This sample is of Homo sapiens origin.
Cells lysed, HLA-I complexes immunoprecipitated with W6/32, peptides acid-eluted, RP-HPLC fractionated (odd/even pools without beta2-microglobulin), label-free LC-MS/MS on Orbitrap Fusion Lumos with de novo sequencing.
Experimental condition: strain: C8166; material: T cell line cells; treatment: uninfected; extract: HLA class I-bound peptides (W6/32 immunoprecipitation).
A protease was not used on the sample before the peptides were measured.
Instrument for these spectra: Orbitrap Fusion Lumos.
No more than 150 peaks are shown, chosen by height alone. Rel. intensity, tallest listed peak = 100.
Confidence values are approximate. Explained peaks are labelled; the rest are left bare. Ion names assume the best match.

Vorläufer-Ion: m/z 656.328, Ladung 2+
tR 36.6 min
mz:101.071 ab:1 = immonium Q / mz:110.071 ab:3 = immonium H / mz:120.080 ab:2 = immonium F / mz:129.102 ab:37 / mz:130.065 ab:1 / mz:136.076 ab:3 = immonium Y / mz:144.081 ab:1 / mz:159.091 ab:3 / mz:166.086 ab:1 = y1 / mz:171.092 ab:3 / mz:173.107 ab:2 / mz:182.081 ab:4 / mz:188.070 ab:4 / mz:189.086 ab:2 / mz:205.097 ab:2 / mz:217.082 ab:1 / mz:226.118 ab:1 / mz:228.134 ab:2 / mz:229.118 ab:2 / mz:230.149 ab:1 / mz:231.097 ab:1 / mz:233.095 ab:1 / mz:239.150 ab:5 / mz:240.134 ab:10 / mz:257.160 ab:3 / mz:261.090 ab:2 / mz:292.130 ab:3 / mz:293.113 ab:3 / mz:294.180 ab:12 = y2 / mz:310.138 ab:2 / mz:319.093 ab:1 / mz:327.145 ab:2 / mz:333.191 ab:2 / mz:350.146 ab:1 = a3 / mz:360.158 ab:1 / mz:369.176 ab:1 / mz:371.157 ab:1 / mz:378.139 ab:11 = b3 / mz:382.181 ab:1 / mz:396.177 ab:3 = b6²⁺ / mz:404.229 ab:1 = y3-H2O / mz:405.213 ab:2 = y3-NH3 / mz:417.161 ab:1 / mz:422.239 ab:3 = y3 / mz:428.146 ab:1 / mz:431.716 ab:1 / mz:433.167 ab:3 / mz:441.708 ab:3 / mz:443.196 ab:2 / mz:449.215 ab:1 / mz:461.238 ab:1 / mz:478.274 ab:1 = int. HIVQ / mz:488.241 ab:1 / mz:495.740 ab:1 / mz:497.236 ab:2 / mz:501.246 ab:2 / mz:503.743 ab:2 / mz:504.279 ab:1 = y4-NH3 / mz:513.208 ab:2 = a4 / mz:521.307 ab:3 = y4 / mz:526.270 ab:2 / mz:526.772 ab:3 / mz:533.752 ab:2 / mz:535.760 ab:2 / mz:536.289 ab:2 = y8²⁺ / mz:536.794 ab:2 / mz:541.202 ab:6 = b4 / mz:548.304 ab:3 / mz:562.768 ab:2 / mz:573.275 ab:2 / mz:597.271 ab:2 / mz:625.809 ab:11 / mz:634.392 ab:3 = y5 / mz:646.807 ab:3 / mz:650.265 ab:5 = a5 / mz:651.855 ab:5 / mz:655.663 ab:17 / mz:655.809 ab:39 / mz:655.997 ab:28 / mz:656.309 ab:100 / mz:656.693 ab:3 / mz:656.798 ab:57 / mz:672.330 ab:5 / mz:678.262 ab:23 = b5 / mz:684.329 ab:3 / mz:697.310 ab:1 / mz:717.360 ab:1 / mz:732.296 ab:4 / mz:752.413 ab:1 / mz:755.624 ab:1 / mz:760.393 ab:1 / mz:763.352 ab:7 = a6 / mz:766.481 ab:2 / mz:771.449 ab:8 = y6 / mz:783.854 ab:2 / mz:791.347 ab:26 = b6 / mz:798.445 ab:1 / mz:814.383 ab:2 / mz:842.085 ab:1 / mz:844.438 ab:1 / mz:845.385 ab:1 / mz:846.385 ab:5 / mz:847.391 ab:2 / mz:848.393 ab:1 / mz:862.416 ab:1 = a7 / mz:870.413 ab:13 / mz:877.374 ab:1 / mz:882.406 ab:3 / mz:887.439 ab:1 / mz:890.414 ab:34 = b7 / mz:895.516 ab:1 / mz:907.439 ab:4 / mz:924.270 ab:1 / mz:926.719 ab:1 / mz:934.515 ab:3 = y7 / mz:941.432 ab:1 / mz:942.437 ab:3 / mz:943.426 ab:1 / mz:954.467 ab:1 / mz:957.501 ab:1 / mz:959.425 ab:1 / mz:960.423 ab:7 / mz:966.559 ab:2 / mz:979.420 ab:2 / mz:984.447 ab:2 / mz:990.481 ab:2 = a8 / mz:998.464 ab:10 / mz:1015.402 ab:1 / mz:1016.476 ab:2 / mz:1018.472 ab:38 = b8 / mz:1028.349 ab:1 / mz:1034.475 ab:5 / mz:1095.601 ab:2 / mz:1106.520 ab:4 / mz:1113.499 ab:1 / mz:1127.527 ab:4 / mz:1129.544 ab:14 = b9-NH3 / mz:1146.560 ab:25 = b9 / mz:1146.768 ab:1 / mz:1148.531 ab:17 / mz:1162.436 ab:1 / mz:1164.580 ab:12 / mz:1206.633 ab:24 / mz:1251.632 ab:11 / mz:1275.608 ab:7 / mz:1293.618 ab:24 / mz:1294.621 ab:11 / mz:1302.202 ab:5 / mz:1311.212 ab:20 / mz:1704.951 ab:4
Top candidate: (pyro)-QEHYHIVQKF
Match probability: 99%
Alternatives: n/a
Monoisotopic mass: 1310.6408 Da
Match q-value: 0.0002
Protein match: Nuclear pore complex protein Nup107 (NUP107, P57740)
Protein positions: 509-518
Organism: Homo sapiens
Observed mass: 1310.641 Da
Order not shown by the fragments: Q1-E2